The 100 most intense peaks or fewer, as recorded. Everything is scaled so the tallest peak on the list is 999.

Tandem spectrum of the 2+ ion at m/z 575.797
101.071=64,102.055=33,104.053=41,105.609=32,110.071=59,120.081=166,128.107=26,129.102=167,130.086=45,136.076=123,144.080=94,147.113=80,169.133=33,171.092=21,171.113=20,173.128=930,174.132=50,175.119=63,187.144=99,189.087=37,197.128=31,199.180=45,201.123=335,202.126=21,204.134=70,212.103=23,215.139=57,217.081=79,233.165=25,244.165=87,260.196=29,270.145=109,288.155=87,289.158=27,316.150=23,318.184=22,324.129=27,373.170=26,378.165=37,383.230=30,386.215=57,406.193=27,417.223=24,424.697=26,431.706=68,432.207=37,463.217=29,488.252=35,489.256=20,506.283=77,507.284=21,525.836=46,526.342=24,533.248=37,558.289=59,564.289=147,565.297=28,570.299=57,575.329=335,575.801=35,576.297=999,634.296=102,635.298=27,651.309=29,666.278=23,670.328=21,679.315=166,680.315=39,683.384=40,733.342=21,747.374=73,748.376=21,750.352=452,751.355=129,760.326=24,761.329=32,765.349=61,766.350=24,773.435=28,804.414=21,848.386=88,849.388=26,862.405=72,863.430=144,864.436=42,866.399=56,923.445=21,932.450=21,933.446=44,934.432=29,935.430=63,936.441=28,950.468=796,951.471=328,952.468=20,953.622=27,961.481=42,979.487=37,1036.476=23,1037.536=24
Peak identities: y1 +R (175.119) | y3 +QN (417.223) | y4 +F (564.289) | y5 +D (679.315) | y6 +A (750.352) | y7 +I (863.430) | y8 +S (950.468) | b2 +TV (201.123) | b3 +S (288.155) | y8-18 (932.450) | y8-17 (933.446) | b3-18 (270.145) | b4-18 (383.230) | a2 (173.128) | imm Q (101.071) | imm F (120.081) | a2 M+1 (174.132) | b2 M+1 (202.126) | b3 M+1 (289.158) | y4 M+1 (565.297) | y5 M+1 (680.315) | y6 M+1 (751.355) | y7 M+1 (864.436) | y8 M+1 (951.471) | y8 M+2 (952.468)
Hits:
#1 TVSIADFQNR	confident
Calculated mass: 1149.5778 Da
Explained intensity: 48%
Backbone bonds with an ion: 7 of 9
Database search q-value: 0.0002
Stretches of unproven order: T1-V2, Q8-N9

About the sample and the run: The proteins had been digested by trypsin. Tandem mass spectra were obtained on Orbitrap Exploris 480 by means of HCD fragmentation.